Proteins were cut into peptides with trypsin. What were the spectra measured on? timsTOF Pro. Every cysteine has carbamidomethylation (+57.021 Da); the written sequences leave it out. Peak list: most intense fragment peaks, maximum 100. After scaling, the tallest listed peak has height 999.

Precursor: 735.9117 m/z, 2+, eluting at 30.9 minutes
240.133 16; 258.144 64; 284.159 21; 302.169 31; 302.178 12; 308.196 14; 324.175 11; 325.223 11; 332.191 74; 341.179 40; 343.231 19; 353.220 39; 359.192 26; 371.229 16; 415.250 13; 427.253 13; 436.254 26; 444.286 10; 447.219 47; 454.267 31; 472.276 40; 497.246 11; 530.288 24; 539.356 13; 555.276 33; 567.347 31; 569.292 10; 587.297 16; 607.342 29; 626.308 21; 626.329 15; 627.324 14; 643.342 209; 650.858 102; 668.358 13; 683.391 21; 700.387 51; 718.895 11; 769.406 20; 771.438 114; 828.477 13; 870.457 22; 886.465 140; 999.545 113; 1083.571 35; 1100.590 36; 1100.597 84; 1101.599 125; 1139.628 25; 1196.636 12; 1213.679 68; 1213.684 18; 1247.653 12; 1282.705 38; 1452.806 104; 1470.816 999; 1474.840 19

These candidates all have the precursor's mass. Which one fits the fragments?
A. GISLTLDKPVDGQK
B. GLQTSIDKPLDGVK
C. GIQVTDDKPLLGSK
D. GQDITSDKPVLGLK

A
A count of matched b and y ions gives 17 for A, 2 for B, 1 for C and 0 for D.

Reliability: 0.99
Ions assigned: 240.133 [b3-H2O], 258.144 [b3], 284.159 [int. SLT-H2O], 302.169 [int. SLT], 325.223 [int. KPV], 332.191 [y3], 341.179 [int. DKP], 343.231 [a4], 353.220 [b4-H2O], 371.229 [b4], 447.219 [y4], 454.267 [b5-H2O], 472.276 [b5], 567.347 [b6-H2O], 607.342 [y11^2], 626.308 [y6-NH3], 643.342 [y6], 650.858 [y12^2], 700.387 [b7], 771.438 [y7], 828.477 [b8], 886.465 [y8], 999.545 [y9], 1083.571 [y10-NH3], 1100.597 [y10], 1139.628 [b11], 1196.636 [b12], 1213.679 [y11], 1282.705 [y12-H2O], 1470.816 [precursor]